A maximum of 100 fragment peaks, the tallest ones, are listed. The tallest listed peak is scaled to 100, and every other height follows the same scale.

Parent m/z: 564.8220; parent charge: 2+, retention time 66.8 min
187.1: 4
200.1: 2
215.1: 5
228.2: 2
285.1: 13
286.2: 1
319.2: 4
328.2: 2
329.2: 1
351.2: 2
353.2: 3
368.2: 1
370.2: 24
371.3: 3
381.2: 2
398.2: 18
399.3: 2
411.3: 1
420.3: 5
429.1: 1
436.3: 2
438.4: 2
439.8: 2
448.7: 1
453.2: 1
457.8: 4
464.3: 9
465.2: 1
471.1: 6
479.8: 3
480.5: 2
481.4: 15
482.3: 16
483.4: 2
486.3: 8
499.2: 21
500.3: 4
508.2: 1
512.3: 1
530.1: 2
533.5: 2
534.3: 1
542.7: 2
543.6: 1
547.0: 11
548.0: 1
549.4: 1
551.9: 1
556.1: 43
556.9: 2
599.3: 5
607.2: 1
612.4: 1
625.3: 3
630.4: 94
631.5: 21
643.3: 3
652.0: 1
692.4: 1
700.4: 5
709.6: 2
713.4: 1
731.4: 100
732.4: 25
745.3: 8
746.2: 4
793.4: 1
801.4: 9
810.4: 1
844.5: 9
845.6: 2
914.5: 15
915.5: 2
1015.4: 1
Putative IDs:
- LGNITPLTGSR (confidence 0.99)
Mods: none; Elemental formula: C48H85N15O16; Calculated mass: 1127.6299 Da; Precursor mass error: -0.4 ppm; Intensity explained: 72%; Cleavages seen: 6 of 10; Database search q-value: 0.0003; Protein: Peroxidase (KIW84_024571, A0A9D4YJN4); Organism: Pisum sativum
Annotation:
731.4	y7
630.4	y6
556.1	p-H2O^2
732.4	y7 isotope
370.2	a4
631.5	y6 isotope
499.2	b5
398.2	b4
482.3	b5-NH3
481.4	b5-H2O
285.1	b3
844.5	y8
420.3	y4
500.3	b5 isotope
319.2	y3
479.8	y9^2
483.4	b5-NH3 isotope
845.6	y8 isotope
399.3	b4 isotope

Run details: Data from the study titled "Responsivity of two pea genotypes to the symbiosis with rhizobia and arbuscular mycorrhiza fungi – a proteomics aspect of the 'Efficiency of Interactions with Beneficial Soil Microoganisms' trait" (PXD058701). Biological source: Lathyrus oleraceus. Experimental condition: strain: k-3358 (low responsive); material: root; treatment: non-inoculated control; time: 4 weeks growth; medium: non-sterile soil. The protein sample was treated with trypsin for digestion. How were the spectra acquired? On LTQ Orbitrap, using CID. Fragment masses are of low resolution, good to about 0.5 m/z.